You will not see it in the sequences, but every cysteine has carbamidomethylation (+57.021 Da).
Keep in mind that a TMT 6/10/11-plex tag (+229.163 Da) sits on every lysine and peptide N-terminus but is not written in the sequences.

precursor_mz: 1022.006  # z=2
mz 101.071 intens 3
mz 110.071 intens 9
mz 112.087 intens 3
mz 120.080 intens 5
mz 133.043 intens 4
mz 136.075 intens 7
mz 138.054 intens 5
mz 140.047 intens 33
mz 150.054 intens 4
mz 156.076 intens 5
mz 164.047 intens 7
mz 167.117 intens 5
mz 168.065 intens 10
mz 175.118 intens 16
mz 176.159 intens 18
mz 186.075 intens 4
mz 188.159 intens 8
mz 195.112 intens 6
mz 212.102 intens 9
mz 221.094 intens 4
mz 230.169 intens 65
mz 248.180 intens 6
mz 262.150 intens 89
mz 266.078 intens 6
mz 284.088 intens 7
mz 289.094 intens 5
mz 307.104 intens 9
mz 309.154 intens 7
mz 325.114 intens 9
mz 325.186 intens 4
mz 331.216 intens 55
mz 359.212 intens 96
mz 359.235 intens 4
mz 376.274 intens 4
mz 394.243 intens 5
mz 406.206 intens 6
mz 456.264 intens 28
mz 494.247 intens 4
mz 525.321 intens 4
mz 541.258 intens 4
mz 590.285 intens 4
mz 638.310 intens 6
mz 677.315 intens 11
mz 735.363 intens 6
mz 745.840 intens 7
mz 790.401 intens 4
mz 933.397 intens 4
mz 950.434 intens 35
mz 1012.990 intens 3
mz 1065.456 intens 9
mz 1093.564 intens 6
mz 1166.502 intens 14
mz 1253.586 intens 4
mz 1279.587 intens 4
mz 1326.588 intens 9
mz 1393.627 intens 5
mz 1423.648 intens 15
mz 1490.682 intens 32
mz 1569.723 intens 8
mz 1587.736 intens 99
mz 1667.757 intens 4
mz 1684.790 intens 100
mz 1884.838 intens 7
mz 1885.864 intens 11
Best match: EPPPNLTDCISNVDSR (prob. 99%)
PTMs: only the fixed ones
Chemical formula: C82[13C]4H140N23[15N]O31S
Precursor neutral mass: 2041.997 Da
Peaks accounted for: y15 1684.790 | y14 1587.736 | b1 359.212 | y2 262.150 | tag ion 230.169 | a1 331.216 | y8 950.434 | y13 1490.682 | b2 456.264 | y1 175.118 | y10 1166.502 | y6 677.315 | internal-PN 212.102 | y9 1065.456 | y14-H2O 1569.723 | y13++ 745.840 | internal-PPN 309.154 | internal-PP 195.112 | b8 1093.564 | internal-PPPN 406.206 | internal-PPNLTD 638.310 | y12 1393.627 | internal-PP-CO 167.117 | immonium C(cam) 133.043 | internal-PNLTD 541.258 | internal-PNL 325.186 | b9 1253.586 | a3 525.321 | y7 790.401 | y11 1279.587 | y8-NH3 933.397 | y5 590.285 | y15-NH3 1667.757 | parent-H2O++ 1012.990 | immonium R-NH3 112.087

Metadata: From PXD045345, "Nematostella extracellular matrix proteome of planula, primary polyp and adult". The sample was prepared from Nematostella vectensis. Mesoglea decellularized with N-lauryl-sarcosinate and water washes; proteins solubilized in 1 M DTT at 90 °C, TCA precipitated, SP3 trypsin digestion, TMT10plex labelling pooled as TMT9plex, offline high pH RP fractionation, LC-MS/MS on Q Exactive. Sample conditions: material: decellularized mesoglea (extracellular matrix). The proteins had been digested by trypsin. Analysis was carried out on Q Exactive.